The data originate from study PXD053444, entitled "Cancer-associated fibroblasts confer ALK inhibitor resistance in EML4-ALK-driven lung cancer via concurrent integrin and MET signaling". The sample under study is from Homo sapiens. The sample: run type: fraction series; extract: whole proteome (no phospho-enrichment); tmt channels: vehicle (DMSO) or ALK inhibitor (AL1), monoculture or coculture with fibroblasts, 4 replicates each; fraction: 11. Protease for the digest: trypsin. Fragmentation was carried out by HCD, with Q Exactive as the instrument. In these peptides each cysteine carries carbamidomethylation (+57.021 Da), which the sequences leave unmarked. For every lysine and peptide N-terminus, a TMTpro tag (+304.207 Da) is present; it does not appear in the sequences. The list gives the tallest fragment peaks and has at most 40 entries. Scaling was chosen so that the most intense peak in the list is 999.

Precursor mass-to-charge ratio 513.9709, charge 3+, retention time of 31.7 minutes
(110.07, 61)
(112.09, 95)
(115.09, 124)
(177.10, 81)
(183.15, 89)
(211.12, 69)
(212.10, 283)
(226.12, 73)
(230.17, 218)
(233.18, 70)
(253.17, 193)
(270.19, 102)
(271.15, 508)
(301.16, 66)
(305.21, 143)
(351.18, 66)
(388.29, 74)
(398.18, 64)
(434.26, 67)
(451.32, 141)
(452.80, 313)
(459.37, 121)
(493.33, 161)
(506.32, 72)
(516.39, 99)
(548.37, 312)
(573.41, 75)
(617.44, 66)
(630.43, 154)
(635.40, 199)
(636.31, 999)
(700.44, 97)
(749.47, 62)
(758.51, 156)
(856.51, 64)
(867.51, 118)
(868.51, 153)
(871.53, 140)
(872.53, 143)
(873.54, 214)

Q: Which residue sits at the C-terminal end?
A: K (lysine).

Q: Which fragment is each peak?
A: b3 636.31 | y5(2+) 452.80 | y3 635.40 | intact tag 305.21 | y1 451.32 | imm R-NH3 112.09 | b1 434.26

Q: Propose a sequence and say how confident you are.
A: ESDIRPSK, probability 0.90

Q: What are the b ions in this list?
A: b1 and b3.